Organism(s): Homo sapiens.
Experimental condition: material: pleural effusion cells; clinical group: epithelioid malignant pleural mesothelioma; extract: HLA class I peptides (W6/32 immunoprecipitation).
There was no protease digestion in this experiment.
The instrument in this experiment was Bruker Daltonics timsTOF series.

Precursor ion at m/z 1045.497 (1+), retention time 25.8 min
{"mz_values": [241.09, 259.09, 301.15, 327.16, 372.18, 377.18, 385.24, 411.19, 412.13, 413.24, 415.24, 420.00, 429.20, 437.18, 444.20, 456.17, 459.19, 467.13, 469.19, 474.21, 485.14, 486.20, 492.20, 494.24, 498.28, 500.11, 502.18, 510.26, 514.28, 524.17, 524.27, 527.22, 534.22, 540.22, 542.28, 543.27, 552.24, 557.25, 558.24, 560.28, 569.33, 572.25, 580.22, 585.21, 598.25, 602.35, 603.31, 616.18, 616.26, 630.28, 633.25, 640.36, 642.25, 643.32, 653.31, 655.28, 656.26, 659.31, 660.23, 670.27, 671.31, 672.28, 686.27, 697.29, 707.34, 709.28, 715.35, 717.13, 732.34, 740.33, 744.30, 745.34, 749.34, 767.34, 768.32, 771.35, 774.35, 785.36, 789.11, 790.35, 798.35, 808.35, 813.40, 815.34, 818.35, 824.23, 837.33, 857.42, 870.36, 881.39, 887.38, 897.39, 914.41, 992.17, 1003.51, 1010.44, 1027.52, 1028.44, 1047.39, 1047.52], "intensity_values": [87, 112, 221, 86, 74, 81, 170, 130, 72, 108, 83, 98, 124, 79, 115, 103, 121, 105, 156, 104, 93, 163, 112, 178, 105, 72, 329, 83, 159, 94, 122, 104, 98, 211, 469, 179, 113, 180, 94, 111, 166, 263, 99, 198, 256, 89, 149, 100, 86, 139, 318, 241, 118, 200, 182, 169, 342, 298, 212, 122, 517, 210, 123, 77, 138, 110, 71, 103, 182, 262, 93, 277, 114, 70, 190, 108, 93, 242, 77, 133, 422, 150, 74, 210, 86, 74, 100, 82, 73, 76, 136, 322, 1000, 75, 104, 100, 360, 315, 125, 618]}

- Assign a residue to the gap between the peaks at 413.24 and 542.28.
  Difference 129.04, in line with glutamate (E) (residue mass 129.04).

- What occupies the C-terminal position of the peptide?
  Leucine or isoleucine, written L/I.

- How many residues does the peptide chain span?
  Residues: 9.

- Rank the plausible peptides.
  * VEALEENEL | 0.90
* IAEVENEEL | 0.05

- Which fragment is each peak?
  914.41 = b8 | 671.31 = b6 | 542.28 = b5 | 1027.52 = p-H2O | 897.39 = b8-NH3 | 633.25 = y5 | 1028.44 = p-NH3 | 785.36 = b7 | 643.32 = a6 | 768.32 = b7-NH3 | 653.31 = b6-H2O | 543.27 = b5 iso1 | 385.24 = a4 | 486.20 = y4-H2O | 514.28 = a5 | 524.27 = b5-H2O | 413.24 = b4 | 616.26 = y5-NH3 | 372.18 = internal LEE | 767.34 = b7-H2O

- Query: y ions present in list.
  y5.

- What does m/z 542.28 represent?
  m/z 542.28 = b5; the first 5 residues (VEALE), charge 1+.